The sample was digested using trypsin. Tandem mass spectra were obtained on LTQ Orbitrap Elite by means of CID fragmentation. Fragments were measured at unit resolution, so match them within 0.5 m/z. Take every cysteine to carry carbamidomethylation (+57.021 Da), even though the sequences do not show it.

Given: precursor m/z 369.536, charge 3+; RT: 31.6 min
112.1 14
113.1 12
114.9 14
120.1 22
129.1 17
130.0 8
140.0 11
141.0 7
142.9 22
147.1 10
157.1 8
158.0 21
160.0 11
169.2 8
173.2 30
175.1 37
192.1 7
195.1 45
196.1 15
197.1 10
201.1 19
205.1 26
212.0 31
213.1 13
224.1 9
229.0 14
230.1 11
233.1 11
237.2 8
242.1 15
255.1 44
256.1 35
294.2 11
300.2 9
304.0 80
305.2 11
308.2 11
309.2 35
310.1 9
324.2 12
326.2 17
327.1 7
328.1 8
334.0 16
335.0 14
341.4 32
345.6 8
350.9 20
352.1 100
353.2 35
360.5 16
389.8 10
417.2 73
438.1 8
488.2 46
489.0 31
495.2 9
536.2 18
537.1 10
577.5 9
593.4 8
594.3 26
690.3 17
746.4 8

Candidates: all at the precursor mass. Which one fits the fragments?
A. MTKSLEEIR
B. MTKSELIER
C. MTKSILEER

MTKSELIER, listed as B.

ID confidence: 0.99
Fragment annotation: {"157.1": "y1-H2O", "158.0": "y1-NH3", "175.1": "y1", "205.1": "a2", "233.1": "b2", "304.0": "y2", "345.6": "b6^2", "417.2": "y3", "488.2": "y8^2", "690.3": "b6", "746.4": "y6"}